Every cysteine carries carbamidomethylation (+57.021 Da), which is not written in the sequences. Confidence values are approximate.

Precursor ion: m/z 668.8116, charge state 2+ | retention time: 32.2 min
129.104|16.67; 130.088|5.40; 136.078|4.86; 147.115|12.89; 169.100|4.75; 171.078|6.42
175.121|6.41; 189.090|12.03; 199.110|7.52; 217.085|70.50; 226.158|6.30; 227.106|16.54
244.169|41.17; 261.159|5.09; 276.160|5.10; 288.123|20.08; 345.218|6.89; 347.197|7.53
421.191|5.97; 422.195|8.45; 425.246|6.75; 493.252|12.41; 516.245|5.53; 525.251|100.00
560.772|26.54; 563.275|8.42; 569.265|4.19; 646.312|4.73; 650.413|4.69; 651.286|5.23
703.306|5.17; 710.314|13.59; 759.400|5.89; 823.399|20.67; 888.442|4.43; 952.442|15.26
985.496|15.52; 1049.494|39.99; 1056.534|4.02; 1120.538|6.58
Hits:
* TDAPELM[Oxidation]TDAEK, high, 99%
Theoretical neutral mass: 1335.5864 Da | Precursor error: +16.6 ppm | Explained intensity: 81% | Precursor neutral mass: 1335.609 Da
Ion assignments:
129.104|16.67 [y1-18]; 130.088|5.40 [y1-17]; 136.078|4.86 [n/a]; 147.115|12.89 [y1]; 169.100|4.75 [int AP]; 171.078|6.42 [n/a]
175.121|6.41 [n/a]; 189.090|12.03 [a2]; 199.110|7.52 [int PE-28]; 217.085|70.50 [b2]; 226.158|6.30 [n/a]; 227.106|16.54 [int PE]
244.169|41.17 [n/a]; 261.159|5.09 [n/a]; 276.160|5.10 [y2]; 288.123|20.08 [b3]; 345.218|6.89 [n/a]; 347.197|7.53 [y3]
421.191|5.97 [n/a]; 422.195|8.45 [n/a]; 425.246|6.75 [n/a]; 493.252|12.41 [y9-64^2]; 516.245|5.53 [y9-18^2]; 525.251|100.00 [y9^2]
560.772|26.54 [y10^2]; 563.275|8.42 [y5]; 569.265|4.19 [n/a]; 646.312|4.73 [y6-64]; 650.413|4.69 [n/a]; 651.286|5.23 [n/a]
703.306|5.17 [int PELM[Oxidation]TD]; 710.314|13.59 [y6]; 759.400|5.89 [y7-64]; 823.399|20.67 [y7]; 888.442|4.43 [y8-64]; 952.442|15.26 [y8]
985.496|15.52 [y9-64]; 1049.494|39.99 [y9]; 1056.534|4.02 [y10-64]; 1120.538|6.58 [y10]

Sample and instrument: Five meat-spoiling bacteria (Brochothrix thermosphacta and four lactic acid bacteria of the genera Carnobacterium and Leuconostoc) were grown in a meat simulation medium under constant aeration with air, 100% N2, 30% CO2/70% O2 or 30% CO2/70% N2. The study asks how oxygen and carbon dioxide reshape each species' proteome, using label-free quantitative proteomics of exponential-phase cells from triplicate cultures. Recorded for this sample: material: bacterial cells; medium: meat simulation medium; time: exponential growth phase. The peptides result from digestion with trypsin. Peptides were fragmented with HCD and the spectra were recorded on Q Exactive HF-X.